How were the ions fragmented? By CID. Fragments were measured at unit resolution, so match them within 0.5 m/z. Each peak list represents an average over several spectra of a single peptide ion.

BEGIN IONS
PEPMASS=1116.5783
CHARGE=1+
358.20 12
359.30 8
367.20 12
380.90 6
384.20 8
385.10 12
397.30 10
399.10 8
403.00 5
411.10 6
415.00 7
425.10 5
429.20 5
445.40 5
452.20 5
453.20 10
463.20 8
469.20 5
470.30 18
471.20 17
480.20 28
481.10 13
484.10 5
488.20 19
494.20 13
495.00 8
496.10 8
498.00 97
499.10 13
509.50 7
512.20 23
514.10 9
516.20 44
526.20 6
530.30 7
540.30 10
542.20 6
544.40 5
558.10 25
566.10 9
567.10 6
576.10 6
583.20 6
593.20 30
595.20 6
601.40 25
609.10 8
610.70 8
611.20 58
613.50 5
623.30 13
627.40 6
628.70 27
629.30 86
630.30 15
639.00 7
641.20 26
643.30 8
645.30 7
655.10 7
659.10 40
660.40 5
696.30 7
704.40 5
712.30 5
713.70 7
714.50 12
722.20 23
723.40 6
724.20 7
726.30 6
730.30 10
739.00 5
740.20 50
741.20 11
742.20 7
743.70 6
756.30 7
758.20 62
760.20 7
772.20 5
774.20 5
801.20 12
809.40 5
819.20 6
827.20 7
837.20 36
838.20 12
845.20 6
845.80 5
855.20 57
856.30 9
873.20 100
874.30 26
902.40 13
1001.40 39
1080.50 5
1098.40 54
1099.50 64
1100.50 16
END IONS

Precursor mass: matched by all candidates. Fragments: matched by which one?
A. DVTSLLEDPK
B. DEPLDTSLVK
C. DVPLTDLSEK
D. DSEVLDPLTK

A fits best. b and y ion matches: 12 for A, 3 for B, 5 for C and 4 for D.

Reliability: 99%
Labelled peaks: [(902.40, "y8"), (1001.40, "y9"), (516.20, "b5"), (629.30, "b6"), (758.20, "b7"), (873.20, "b8"), (498.00, "b5-H2O"), (611.20, "b6-H2O"), (740.20, "b7-H2O"), (855.20, "b8-H2O"), (730.30, "a7"), (488.20, "y4 or a5"), (601.40, "y5 or a6"), (1098.40, "precursor-H2O"), (1099.50, "precursor-NH3"), (499.10, "b5-H2O+i"), (630.30, "b6+i"), (741.20, "b7-H2O+i"), (856.30, "b8-H2O+i"), (874.30, "b8+i")]